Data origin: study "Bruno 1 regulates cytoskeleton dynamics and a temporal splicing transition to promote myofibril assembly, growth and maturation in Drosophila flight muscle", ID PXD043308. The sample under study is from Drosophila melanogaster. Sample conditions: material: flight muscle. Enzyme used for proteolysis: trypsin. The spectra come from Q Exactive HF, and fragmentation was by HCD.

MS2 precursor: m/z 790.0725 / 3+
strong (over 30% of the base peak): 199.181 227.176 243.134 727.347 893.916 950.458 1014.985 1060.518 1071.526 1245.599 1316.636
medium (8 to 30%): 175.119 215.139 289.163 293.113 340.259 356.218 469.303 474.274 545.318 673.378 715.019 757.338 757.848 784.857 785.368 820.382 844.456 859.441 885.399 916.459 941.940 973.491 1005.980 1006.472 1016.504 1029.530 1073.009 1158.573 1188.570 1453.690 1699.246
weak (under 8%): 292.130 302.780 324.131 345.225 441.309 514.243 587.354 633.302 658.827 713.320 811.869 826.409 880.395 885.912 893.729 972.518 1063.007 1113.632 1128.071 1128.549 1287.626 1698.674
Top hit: LLIEIFADHAGQSGGGEQAK(cam)GGR (75%)
Measured neutral mass: 2367.196 Da
Ions assigned: 175.119 [y1] | 199.181 [a2] | 215.139 [internal IE-28] | 227.176 [b2] | 243.134 [internal IE] | 289.163 [y3] | 324.131 [internal ADH] | 340.259 [b3] | 356.218 [internal LIE] | 441.309 [a4] | 469.303 [b4] | 474.274 [y4] | 545.318 [y5] | 658.827 [y14(2+)] | 673.378 [y6] | 727.347 [y15(2+)] | 784.857 [y16(2+)] | 811.869 [y17-17(2+)] | 820.382 [y17(2+)] | 859.441 [y8] | 885.399 [y18-17(2+)] | 893.916 [y18(2+)] | 916.459 [y9] | 941.940 [y19-17(2+)] | 950.458 [y19(2+)] | 973.491 [y10] | 1005.980 [y20-18(2+)] | 1006.472 [y20-17(2+)] | 1014.985 [y20(2+)] | 1060.518 [y11] | 1063.007 [y21-17(2+)] | 1071.526 [y21(2+)] | 1128.071 [y22(2+)] | 1188.570 [y12] | 1245.599 [y13] | 1316.636 [y14] | 1453.690 [y15]